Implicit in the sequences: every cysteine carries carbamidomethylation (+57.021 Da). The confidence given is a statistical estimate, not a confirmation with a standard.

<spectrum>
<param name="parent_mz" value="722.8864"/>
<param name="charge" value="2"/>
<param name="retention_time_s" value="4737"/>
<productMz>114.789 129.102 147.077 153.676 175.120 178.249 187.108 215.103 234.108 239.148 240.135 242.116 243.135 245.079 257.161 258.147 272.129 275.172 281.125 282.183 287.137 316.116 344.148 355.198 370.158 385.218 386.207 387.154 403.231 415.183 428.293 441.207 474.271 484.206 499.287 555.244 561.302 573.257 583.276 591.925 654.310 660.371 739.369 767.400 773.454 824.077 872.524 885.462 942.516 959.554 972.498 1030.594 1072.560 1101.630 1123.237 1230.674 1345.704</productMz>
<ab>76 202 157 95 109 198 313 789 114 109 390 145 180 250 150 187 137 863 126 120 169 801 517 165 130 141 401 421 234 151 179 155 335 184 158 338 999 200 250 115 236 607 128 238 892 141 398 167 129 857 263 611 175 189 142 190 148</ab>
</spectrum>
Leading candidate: VDEAASVLVSAQKQ
Confidence: confident
PTMs: none
Molecular formula: C61H105N17O23
Monoisotopic mass: 1443.7569 Da
Explained intensity: 72%
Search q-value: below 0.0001
Observed mass: 1443.758 Da
Order not fixed by the main ion series: none
Fragment matches: 147.08 y1; 275.17 y2; 403.23 y3; 474.27 y4; 561.30 y5; 660.37 y6; 773.45 y7; 872.52 y8; 959.55 y9; 1030.59 y10; 1101.63 y11; 1230.67 y12; 1345.70 y13; 215.10 b2; 344.15 b3; 415.18 b4; 573.26 b6; 257.16 y2-H2O; 258.15 y2-NH3; 385.22 y3-H2O; 386.21 y3-NH3; 555.24 b6-H2O; 654.31 b7-H2O; 767.40 b8-H2O; 187.11 a2; 245.08 int DE; 287.14 int SAQ; 316.12 int DEA; 387.15 int DEAA

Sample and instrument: Sample species: Caenorhabditis elegans. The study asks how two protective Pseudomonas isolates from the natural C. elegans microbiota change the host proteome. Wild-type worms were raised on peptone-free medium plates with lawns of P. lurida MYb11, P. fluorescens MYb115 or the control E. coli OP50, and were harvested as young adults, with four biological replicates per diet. Conditions of this sample: material: whole body; genotype: wild type; treatment: Escherichia coli OP50 (control); time: 12 h post L4 (young adult); medium: peptone-free medium plates. Digestion protease: trypsin. Spectra from Orbitrap Fusion Lumos, fragmentation method HCD.